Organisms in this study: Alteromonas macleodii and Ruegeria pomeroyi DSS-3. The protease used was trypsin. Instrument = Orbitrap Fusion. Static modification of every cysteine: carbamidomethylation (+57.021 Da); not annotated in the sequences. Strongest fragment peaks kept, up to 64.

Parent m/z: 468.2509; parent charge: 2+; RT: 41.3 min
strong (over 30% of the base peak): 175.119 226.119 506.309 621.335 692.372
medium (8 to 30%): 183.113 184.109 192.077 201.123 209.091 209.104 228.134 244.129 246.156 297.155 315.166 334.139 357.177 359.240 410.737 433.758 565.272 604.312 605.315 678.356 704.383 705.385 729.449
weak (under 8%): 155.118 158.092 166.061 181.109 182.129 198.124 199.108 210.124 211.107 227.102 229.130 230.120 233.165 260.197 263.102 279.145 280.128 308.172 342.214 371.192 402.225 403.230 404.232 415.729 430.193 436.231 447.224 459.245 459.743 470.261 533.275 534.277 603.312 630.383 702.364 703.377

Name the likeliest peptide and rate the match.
{"DKADFIAR": 0.99}

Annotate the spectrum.
175.12: y1 +R
246.16: y2 +A
359.24: y3 +I
506.31: y4 +F
621.34: y5 +D
692.37: y6 +A
410.74: y7^2+ +K
244.13: b2 +DK
315.17: b3 +A
430.19: b4 +D
158.09: y1-NH3
229.13: y2-NH3
342.21: y3-NH3
604.31: y5-NH3
402.23: y7-NH3^2+
226.12: b2-H2O
227.10: b2-NH3
297.16: b3-H2O
280.13: b5-H2O^2+
459.25: p-H2O^2+
263.10: int(DF)
334.14: int(ADF)
447.22: int(ADFI)
459.74: p-H2O^2+ iso1

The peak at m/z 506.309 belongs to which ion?
The ion y4 gives the peak at m/z 506.309; it corresponds to the last 4 residues (FIAR), charge 1+.

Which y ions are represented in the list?
y1, y2, y3, y4, y5, y6 and y7.